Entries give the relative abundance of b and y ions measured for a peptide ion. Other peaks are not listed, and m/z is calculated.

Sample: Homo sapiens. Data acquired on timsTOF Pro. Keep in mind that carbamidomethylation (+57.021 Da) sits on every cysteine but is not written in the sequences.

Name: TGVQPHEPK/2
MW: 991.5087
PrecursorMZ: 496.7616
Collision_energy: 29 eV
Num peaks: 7
373.208 31 y3+
386.203 63 b4+
607.320 34 y5+
620.315 100 b6+
735.378 34 y6+
834.447 32 y7+
891.468 56 y8+

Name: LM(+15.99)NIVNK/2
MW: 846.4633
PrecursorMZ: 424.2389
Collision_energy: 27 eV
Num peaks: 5
261.156 98 y2+
488.254 97 b4+
587.322 89 b5+
587.351 40 y5+
734.387 100 y6+

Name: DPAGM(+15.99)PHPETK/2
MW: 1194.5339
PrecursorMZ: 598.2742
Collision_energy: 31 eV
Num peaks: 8
377.203 76 y3+
474.256 83 y4+
488.181 100 b5+
611.315 66 y5+
708.367 84 y6+
912.424 49 y8+
948.388 58 b9+
983.461 45 y9+

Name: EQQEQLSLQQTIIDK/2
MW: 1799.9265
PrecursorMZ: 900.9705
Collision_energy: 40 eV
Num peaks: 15
258.108 64 b2+
375.224 45 y3+
386.167 66 b3+
515.210 64 b4+
643.268 93 b5+
717.414 72 y6+
756.352 54 b6+
843.384 80 b7+
845.473 100 y7+
958.557 83 y8+
1045.589 69 y9+
1084.527 15 b9+
1158.673 57 y10+
1286.731 46 y11+
1543.833 24 y13+

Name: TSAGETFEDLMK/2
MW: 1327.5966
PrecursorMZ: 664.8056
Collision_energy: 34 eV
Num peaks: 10
391.237 54 y3+
446.188 36 b5+
506.264 29 y4+
635.307 55 y5+
694.304 59 b7+
782.375 49 y6+
883.423 50 y7+
1012.466 100 y8+
1069.487 7 y9+
1140.524 47 y10+

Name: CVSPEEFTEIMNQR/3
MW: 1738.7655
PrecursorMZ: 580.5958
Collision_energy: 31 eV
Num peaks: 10
417.220 62 y3+
548.261 31 y4+
661.345 100 y5+
697.324 43 y11++
702.276 85 b6+
790.375 56 y13++
790.388 38 y6+
849.345 12 b7+
891.435 40 y7+
1167.546 5 y9+

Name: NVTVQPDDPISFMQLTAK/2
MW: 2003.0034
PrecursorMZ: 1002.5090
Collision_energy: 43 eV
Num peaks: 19
214.119 42 b2+
315.166 81 b3+
319.198 21 y3+
414.235 75 b4+
432.282 66 y4+
542.293 100 b5+
560.340 30 y5+
639.346 36 b6+
691.381 54 y6+
754.373 40 b7+
838.449 46 y7+
869.400 43 b8+
925.481 30 y8+
1135.618 47 y10+
1166.569 16 b11+
1250.645 15 y11+
1444.678 9 b13+
1462.725 71 y13+
1590.783 35 y14+

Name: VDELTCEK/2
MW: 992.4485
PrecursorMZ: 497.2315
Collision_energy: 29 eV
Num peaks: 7
215.103 91 b2+
344.145 59 b3+
436.186 73 y3+
537.234 64 y4+
650.318 56 y5+
779.360 100 y6+
894.387 59 y7+

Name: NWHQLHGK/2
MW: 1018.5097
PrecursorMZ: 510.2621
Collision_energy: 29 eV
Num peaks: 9
341.193 100 y3+
454.277 66 y4+
566.247 45 b4+
582.336 56 y5+
679.331 56 b5+
719.395 81 y6+
816.390 67 b6+
873.411 60 b7+
905.474 47 y7+

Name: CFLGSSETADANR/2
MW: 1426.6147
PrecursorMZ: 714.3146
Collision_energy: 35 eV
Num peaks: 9
308.106 74 b2+
421.190 50 b3+
546.263 100 y5+
565.244 54 b5+
776.353 56 y7+
863.385 77 y8+
950.417 85 y9+
1007.439 78 y10+
1120.523 80 y11+

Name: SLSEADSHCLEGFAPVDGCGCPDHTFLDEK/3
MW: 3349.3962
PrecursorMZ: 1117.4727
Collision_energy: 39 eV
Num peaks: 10
276.155 35 y2+
631.280 64 y10++
752.383 100 y6+
768.316 56 y13++
889.441 43 y7+
923.890 44 y16++
1101.521 70 y9+
1125.975 80 y20++
1433.600 62 b13+
1538.131 41 b28++

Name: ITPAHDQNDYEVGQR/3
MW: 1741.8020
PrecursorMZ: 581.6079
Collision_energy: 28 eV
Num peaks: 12
230.137 57 y4++
360.199 41 y3+
459.267 84 y4+
588.310 35 y5+
680.797 76 y11++
716.316 100 y12++
751.373 34 y6+
764.842 73 y13++
815.366 53 y14++
980.443 43 y8+
992.443 6 b9+
1223.529 54 y10+

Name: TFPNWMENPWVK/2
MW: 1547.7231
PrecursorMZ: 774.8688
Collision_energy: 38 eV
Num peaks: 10
246.181 66 y2+
432.261 89 y3+
529.313 100 y4+
643.356 51 y5+
646.298 86 b5+
772.399 64 y6+
903.439 59 y7+
1089.519 82 y8+
1203.562 70 y9+
1300.614 98 y10+